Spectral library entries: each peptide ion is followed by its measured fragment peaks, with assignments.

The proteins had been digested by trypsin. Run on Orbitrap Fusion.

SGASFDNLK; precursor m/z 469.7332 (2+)
```
'86.097','1000' (imm(L/I))
'145.061','970' (b2)
'72.081','490'
'120.081','463' (imm(F))
'129.102','445' (y1-18)
'84.081','392' (imm(K-17))
'136.075','353'
'70.066','343'
'117.066','324' (a2)
'723.362','256' (y6)
'110.072','213'
'147.112','211' (y1)
'216.098','176' (b3)
'101.071','169' (internal GA-28)
'636.337','165' (y5)
'104.017','164'
'171.076','164'
'84.045','156'
'207.113','144' (internal SF-28)
'130.086','139' (y1-17)
'489.265','132' (y4)
'175.119','130'
'159.076','119' (internal AS)
'74.061','115'
'131.082','109' (internal AS-28)
'104.053','93'
'260.197','89' (y2)
'87.056','89' (imm(N))
'129.066','85' (internal GA)
'88.040','80' (imm(D))
'187.144','78'
'794.404','78' (y7)
'374.241','71' (y3)
'235.107','71' (internal SF)
'185.166','62'
'748.050','43'
'159.091','43'
'173.129','42'
'86.092','40'
'377.144','38' (internal FDN)
'201.123','38'
'191.118','37'
'102.055','37'
'472.241','34' (y4-17)
'158.092','33'
'187.107','33'
'133.043','33'
'226.119','33'
'83.061','32'
'145.097','31'
'230.077','31' (internal DN)
'141.102','31'
'157.133','31'
'131.118','30'
'198.087','30' (b3-18)
'141.066','30' (internal AS-18)
'89.071','28'
'112.087','27'
'237.123','27'
'249.162','27'
'285.118','26' (b4-18)
'417.206','26' (y8-18^2)
'215.139','26'
'318.670','25' (y5^2)
```
Reliability: confident, 99%

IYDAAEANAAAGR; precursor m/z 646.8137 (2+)
```
'1016.476','1000' (y11)
'830.405','883' (y9)
'249.159','840' (a2)
'175.118','631' (y1)
'630.336','607' (y7)
'759.368','561' (y8)
'838.429','552'
'901.447','536' (y10)
'534.304','485'
'263.101','365'
'559.291','343' (y6)
'392.180','318' (b3)
'1094.559','308'
'1180.515','268'
'784.471','192'
'277.155','191' (b2)
'639.322','191'
'242.149','189'
'258.108','189' (internal DAA)
'350.135','188' (internal YDA)
'235.106','183'
'173.128','181'
'159.076','181' (internal DA-28)
'631.329','172'
'223.107','171'
'737.399','169'
'171.076','167'
'334.138','163'
'217.097','162'
'893.400','158'
'187.107','156'
'1170.556','154'
'580.793','152'
'246.126','151'
'980.496','148'
'605.297','142'
'1171.579','141'
'272.171','141'
'279.096','139' (internal YD)
'1078.556','135'
'303.176','134' (y3)
'909.475','126'
'445.253','126' (y5)
'297.154','122'
'313.148','121'
'226.118','119'
'462.217','119'
'257.125','119' (internal ANA)
'204.134','118'
'746.730','117'
'171.112','114'
'215.139','113'
'200.103','112' (internal AAG)
'187.070','112' (internal DA)
'386.201','111'
'201.123','110'
'201.087','107' (internal AE)
'288.202','107'
'260.197','105'
'251.103','105' (internal YD-28)
'345.211','105'
'472.246','105'
'183.149','100'
'157.132','98'
```
Reliability: confident, 99%

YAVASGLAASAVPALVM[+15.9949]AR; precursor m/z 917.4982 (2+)
```
'773.429','1000' (y7)
'709.433','890' (y7-64)
'1030.561','763' (y10)
'1037.609','699' (y11-64)
'1108.645','695' (y12-64)
'235.106','671' (b2)
'1172.638','640' (y12)
'1101.601','636' (y11)
'966.556','577'
'943.538','384' (y9)
'872.497','373' (y8)
'136.075','369' (imm(Y))
'334.174','355' (b3)
'879.538','301' (y9-64)
'1366.776','294'
'808.498','284' (y8-64)
'329.181','269' (internal AVAS)
'492.247','166' (b5)
'1429.774','151' (y15)
'545.271','148'
'175.118','142' (y1)
'400.216','139'
'1278.748','133' (y14-64)
'207.112','132' (a2)
'1365.790','124'
'662.350','115' (b7)
'1342.705','114'
'242.150','112' (internal AVA)
'405.210','110' (b4)
'747.903','109'
'393.188','106' (y3)
'450.196','103'
'382.205','102'
'549.264','99' (b6)
'471.248','92'
'361.149','89'
'311.172','75'
'306.146','71'
'258.141','70' (internal VAS)
'171.112','69' (internal AV)
'216.096','67' (internal ASG)
'147.112','65'
'129.101','64'
'158.092','56' (y1-17)
```
Reliability: confident, 99%